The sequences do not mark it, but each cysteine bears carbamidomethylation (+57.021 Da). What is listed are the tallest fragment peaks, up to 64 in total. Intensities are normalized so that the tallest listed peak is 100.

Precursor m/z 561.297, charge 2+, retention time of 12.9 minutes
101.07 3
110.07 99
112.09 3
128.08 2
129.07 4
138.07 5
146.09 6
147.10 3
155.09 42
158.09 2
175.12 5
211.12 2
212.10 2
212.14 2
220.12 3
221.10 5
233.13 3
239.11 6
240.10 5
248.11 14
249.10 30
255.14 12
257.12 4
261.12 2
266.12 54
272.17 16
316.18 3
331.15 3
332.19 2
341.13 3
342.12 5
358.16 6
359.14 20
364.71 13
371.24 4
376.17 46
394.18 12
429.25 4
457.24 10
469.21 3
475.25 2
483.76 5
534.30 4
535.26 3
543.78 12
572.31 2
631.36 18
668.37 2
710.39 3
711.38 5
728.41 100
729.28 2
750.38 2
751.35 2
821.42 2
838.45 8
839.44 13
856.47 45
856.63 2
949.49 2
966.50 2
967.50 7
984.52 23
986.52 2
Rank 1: HQQPPYVPR (very strong)
Modified residues: none | Monoisotopic mass: 1120.5778 Da | Matched intensity: 75% | Bonds covered: 8 of 8 | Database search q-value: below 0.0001 | Protein: Phototropin (PHOT, Q8LPD9) | Protein positions: 722-730 | Precursor neutral mass: 1120.579 Da
Fragment annotation: immonium Q (101.07), immonium H (110.07), immonium R-NH3 (112.09), y1-NH3 (158.09), y1 (175.12), int PY-CO (233.13), b2-H2O (248.11), b2-NH3 (249.10), y2-NH3 (255.14), int QQ (257.12), int PY (261.12), b2 (266.12), y2 (272.17), y5++ (316.18), y6++ (364.71), y3 (371.24), b3-H2O (376.17), b3 (394.18), int PPYV (457.24), y4 (534.30), y5 (631.36), y6-NH3 (711.38), y6 (728.41), b6 (751.35), y7-NH3 (839.44), y7 (856.47), y8-NH3 (967.50), y8 (984.52)

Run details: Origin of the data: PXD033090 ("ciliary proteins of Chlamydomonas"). Sample source (organism): Chlamydomonas reinhardtii. Sample details: strain: 21gr (CC-1690, mt+); genotype: wild type; material: cilia. Digestion was done with trypsin. Spectra from Q Exactive HF, fragmentation method HCD.